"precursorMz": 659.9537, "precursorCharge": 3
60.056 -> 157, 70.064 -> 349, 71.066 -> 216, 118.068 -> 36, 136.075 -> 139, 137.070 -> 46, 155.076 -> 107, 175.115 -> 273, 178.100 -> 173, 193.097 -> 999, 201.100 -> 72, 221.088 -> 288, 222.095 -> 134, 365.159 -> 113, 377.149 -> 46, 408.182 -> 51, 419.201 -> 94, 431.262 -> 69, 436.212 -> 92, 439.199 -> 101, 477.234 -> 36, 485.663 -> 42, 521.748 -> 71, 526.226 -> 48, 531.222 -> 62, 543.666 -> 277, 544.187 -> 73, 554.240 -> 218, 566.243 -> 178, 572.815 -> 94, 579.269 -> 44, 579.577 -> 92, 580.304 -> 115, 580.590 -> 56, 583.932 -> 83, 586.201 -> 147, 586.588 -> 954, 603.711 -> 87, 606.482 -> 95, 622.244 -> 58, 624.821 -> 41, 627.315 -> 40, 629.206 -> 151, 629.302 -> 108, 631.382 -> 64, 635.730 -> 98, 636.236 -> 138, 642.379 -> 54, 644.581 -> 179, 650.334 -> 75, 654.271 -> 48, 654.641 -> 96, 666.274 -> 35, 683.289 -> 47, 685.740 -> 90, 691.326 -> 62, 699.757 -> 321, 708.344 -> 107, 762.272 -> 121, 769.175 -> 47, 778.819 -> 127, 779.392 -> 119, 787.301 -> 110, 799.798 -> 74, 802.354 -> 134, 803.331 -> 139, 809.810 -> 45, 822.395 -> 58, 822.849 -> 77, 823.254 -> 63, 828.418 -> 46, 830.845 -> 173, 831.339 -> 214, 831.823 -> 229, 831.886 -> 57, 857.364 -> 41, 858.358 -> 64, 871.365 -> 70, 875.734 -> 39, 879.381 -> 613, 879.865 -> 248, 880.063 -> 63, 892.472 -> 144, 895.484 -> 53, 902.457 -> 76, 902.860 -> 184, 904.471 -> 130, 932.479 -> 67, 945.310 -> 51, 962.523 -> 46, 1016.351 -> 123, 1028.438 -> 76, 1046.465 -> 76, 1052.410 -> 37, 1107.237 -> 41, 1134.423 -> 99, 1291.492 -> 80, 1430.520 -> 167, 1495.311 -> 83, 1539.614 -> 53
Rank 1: GYPGYMYTDLAQLYER plus a potassium ion in place of a proton (+37.956 Da), site not determined
How sure: 0.40
Could also be: none
Identified fragments:
175.115 → y1+
580.304 → y4+
708.344 → y5+
779.392 → y6+
892.472 → y7+
830.845 → y13++
879.381 → y14++
221.088 → b2+
691.326 → y5-NH3+
1028.438 → y8-NH3+
193.097 → a2+
654.271 → prec-NH3+++
70.064 → immonium P
136.075 → immonium Y
831.339 → y13++ iso1

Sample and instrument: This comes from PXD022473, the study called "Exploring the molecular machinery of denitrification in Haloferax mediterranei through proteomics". The biological source of the sample is Haloferax mediterranei ATCC 33500. Conditions of this sample: strain: R-4 (ATCC 33500); material: membrane fraction (detergent micelles); genotype: wild type; treatment: anaerobic with 50 mM nitrate (denitrifying); time: 6 days anaerobic incubation; medium: 20% salt water with 0.5% yeast extract; extract: Triton X-100 solubilised membrane proteins; method: reversed-phase peptide LC, positive ESI QTOF, Auto MS/MS. Protein cleavage by trypsin. Ion dissociation was performed by CID.